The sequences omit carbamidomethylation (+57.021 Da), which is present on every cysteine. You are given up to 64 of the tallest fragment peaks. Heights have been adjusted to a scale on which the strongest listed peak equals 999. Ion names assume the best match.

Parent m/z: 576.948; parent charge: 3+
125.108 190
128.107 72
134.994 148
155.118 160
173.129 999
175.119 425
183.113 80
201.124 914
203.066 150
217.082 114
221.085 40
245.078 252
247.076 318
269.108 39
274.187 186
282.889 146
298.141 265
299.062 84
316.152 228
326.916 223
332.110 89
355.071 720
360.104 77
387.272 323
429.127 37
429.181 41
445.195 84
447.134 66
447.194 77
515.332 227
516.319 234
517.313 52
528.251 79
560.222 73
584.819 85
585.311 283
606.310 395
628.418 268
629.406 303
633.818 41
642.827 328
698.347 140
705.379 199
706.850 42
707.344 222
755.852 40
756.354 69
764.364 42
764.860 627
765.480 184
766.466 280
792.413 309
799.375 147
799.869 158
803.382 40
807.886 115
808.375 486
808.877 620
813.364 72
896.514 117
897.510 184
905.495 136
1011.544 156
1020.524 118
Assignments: y(1) +R = 175.119, y(2) +V = 274.187, y(3) +L = 387.272, y(4) +Q = 515.332, y(5) +L = 628.418, y(6) +H = 765.480, y(7) +M = 896.514, y(8) +N(deam) = 1011.544, y(10)²⁺ +GT = 585.311, y(11)²⁺ +D = 642.827, y(12)²⁺ +E = 707.344, y(13)²⁺ +D = 764.860, y(14)²⁺ +S = 808.375, b(2) +LS = 201.124, b(3) +D = 316.152, b(4) +E = 445.195, b(5) +D = 560.222, y(11)-H2O²⁺ = 633.818, y(12)-H2O²⁺ = 698.347, y(13)-H2O²⁺ = 755.852, y(14)-H2O²⁺ = 799.375, y(14)-NH3²⁺ = 799.869, b(2)-H2O = 183.113, b(3)-H2O = 298.141, a(2) = 173.129, int. SD = 203.066, int. TN(deam) = 217.082, int. DE = 245.078, int. N(deam)M = 247.076, int. MH = 269.108, int. SDE = 332.110, int. DED = 360.104, int. SDED = 447.134, y(13)-H2O²⁺+i = 756.354, y(14)²⁺+i = 808.877
Call: LSDEDGTN(deam)MHLQLVR (confidence 90%) / LSDEDGTNMHLQ(deam)LVR (confidence 5%)
The fragments leave the site open.
Modified residues: deamidation on N8; Calculated monoisotopic mass: 1727.8148 Da; Share of listed intensity explained: 66%; Cleavages seen: 13 of 14; From protein: N-terminal EF-hand calcium-binding protein 2 (NECAB2, Q7Z6G3); Location: 275-289; Protein's organism: Homo sapiens; Observed mass: 1727.822 Da; Stretches of unproven order: G6-T7

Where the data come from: The material is from Homo sapiens. Proteins were digested with trypsin. Fragmentation method: HCD.